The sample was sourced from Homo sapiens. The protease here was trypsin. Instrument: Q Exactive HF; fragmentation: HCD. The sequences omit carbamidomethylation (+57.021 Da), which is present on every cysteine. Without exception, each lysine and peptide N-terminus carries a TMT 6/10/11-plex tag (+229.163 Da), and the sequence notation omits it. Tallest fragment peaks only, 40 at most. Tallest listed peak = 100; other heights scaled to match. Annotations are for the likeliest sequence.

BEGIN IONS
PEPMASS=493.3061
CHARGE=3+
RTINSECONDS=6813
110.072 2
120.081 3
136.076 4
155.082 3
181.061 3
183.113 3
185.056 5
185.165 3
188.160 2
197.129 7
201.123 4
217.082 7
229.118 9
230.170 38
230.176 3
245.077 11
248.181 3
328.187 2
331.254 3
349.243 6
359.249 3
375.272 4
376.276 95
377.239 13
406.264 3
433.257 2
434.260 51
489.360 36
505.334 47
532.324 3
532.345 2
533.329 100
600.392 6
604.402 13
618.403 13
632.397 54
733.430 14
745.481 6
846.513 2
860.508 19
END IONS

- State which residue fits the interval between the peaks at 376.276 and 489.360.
  Taking the difference yields 113.084, in agreement with leucine or isoleucine (L/I), residue mass 113.084.

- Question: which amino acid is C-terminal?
  It is lysine (K).

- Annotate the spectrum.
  [(376.276, "y1"), (489.360, "y2"), (618.403, "y3"), (733.430, "y4"), (846.513, "y5"), (377.239, "b1"), (434.260, "b2"), (533.329, "b3"), (632.397, "b4"), (745.481, "b5"), (860.508, "b6"), (359.249, "y1-NH3"), (600.392, "y3-H2O"), (349.243, "a1"), (406.264, "a2"), (505.334, "a3"), (604.402, "a4"), (201.123, "LD-CO internal"), (217.082, "DE-CO internal"), (229.118, "LD internal"), (245.077, "DE internal"), (328.187, "VLD internal"), (120.081, "immonium F"), (230.170, "intact tag")]

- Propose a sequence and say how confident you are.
  FGVVLDEIK (prob. 0.99)

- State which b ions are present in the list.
  b1, b2, b3, b4, b5 and b6.

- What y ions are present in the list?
  y1, y2, y3, y4 and y5.

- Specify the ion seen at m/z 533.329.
  At m/z 533.329 the ion is b3, which denotes the first 3 residues (FGV), charge 1+.

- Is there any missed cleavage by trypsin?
  None.